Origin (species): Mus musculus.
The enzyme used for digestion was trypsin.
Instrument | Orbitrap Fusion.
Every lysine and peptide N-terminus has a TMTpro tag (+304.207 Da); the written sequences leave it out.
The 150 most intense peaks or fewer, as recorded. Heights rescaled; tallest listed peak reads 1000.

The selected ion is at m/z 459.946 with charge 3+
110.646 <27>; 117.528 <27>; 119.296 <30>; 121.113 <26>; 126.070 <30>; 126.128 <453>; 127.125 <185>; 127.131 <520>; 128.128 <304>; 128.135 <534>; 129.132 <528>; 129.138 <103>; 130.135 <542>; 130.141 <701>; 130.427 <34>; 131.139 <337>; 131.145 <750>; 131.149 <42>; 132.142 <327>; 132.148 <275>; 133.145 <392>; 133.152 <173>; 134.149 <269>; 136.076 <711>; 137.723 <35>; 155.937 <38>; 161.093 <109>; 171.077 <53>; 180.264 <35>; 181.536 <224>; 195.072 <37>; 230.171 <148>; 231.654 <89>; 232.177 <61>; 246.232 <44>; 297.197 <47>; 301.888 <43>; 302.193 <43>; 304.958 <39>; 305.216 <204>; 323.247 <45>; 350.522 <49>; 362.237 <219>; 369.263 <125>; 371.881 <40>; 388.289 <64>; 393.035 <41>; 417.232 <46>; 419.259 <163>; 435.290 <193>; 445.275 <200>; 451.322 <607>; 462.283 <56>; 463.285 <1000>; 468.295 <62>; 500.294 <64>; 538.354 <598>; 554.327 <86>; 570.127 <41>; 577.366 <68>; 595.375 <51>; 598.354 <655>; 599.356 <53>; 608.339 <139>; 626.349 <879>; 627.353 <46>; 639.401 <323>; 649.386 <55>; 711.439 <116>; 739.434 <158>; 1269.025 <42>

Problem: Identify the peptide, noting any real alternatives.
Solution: GTYLTSK
Conf.: almost certain

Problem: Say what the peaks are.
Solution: 126.13 -> reporter ion, 127.13 -> reporter ion, 127.13 -> reporter ion, 128.13 -> reporter ion, 128.14 -> reporter ion, 129.13 -> reporter ion, 129.14 -> reporter ion, 130.14 -> reporter ion, 130.14 -> reporter ion, 131.14 -> reporter ion, 131.15 -> reporter ion, 131.15 -> reporter ion, 132.14 -> reporter ion, 132.15 -> reporter ion, 133.15 -> reporter ion, 133.15 -> reporter ion, 134.15 -> reporter ion, 136.08 -> immonium Y, 305.22 -> cleaved tag, 362.24 -> b1, 435.29 -> a2, 445.28 -> b2-H2O, 451.32 -> y1, 463.29 -> b2, 500.29 -> y6-NH3(2+), 538.35 -> y2, 598.35 -> a3, 599.36 -> a3 M+1, 608.34 -> b3-H2O, 626.35 -> b3, 627.35 -> b3 M+1, 639.40 -> y3, 711.44 -> a4, 739.43 -> b4

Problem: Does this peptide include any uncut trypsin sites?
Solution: No.

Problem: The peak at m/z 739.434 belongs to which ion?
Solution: That's b4 at m/z 739.434, in other words the first 4 residues (GTYL), charge 1+.

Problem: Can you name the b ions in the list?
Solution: b1, b2, b3 and b4.

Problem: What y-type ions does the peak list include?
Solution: y1, y2 and y3.